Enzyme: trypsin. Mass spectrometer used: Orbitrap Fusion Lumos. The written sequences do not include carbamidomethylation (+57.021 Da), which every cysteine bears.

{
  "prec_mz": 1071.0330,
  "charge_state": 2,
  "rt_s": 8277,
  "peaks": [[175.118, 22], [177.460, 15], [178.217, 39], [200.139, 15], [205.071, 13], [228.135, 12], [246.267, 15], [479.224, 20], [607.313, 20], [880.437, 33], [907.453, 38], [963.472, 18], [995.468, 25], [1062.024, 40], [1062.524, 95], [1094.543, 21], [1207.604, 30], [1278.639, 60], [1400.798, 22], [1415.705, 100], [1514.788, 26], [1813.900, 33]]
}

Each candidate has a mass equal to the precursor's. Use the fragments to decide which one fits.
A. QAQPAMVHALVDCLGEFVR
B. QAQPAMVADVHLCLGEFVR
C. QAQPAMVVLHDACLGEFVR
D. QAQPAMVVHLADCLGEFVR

Choice A, QAQPAMVHALVDCLGEFVR.

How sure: 99%
Annotation:
y1	175.118
b5-NH3	479.224
y5	607.313
y7	880.437
y16^2	907.453
y8	995.468
parent-H2O^2	1062.024
parent-NH3^2	1062.524
y9	1094.543
y10	1207.604
y11	1278.639
y12	1415.705
y13	1514.788
y16	1813.900